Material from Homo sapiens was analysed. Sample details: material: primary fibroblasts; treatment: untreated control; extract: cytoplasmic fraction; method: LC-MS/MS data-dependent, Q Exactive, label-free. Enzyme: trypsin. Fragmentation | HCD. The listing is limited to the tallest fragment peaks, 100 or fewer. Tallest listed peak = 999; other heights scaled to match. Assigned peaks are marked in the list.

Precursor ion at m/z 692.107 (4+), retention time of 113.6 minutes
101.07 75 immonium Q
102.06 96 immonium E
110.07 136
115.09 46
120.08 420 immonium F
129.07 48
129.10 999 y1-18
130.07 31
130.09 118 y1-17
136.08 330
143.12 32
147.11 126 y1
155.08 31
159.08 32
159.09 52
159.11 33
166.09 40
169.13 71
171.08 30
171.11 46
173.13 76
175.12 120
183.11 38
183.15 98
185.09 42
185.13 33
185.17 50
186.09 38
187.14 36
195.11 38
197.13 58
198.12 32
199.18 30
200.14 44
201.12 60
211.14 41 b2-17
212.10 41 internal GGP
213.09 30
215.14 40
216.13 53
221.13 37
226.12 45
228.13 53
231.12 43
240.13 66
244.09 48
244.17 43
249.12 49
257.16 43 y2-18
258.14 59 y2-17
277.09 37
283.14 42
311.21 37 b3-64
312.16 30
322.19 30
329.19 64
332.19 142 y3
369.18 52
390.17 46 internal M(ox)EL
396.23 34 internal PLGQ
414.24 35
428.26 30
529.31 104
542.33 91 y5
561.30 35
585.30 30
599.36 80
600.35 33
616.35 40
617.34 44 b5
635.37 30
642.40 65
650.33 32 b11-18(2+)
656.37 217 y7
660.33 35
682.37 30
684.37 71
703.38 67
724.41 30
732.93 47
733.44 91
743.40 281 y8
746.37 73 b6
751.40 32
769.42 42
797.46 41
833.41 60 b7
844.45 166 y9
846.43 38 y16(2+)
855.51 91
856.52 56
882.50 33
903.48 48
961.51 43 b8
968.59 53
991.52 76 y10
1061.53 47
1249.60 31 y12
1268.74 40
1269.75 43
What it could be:
#1 KVM(ox)ELESKLNEAKEEFTSGGPLGQK (99%)
PTMs: oxidation on M3 | Formula: C119H197N31O42S | Calculated mass: 2764.3953 Da | Matched intensity: 47% | Bonds covered: 13 of 24 | Protein match: Platelet-activating factor acetylhydrolase IB subunit beta (PAFAH1B1, P43034) | Location: 64-88 | Taxon: Homo sapiens | Measured neutral mass: 2764.399 Da